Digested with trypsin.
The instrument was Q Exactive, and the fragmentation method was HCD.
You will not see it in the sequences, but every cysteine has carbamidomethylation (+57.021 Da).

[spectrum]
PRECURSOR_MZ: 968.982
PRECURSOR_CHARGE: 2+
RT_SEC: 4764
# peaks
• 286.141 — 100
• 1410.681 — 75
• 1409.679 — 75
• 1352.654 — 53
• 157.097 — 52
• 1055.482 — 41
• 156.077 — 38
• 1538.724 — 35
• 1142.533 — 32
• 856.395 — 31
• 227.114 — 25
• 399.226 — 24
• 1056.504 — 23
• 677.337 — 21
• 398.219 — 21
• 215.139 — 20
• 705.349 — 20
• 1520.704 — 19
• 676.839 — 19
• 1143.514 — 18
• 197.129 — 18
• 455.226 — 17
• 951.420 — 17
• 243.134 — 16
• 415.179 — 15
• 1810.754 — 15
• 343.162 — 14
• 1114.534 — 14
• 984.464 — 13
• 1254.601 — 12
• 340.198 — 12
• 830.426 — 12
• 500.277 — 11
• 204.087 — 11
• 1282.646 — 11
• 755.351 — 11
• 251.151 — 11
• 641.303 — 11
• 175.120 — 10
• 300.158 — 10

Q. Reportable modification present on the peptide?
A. The answer is no.

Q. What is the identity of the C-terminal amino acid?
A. Histidine, symbol H.

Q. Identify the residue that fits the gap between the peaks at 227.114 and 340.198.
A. The residue mass of leucine or isoleucine (L/I) is 113.084, which matches the gap of 113.084.

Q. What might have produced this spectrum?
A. GVEIEGPLSAQTNWDIAH
Confidence: 0.99

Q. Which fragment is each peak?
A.
* 156.077 = y1
* 157.097 = b2
* 215.139 = int. EI-CO
* 227.114 = y2
* 243.134 = int. EI
* 286.141 = b3
* 300.158 = int. IEG
* 340.198 = y3
* 399.226 = b4
* 455.226 = y4
* 641.303 = y5
* 676.839 = y12²⁺
* 677.337 = y12²⁺+i
* 705.349 = y13²⁺
* 755.351 = y6
* 856.395 = y7
* 984.464 = y8
* 1055.482 = y9
* 1142.533 = y10
* 1352.654 = y12
* 1409.679 = y13
* 1410.681 = y13+i
* 1520.704 = y14-H2O
* 1538.724 = y14

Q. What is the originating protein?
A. Proteasome subunit beta type-4 (Psmb4, P99026), residues 241 to 258.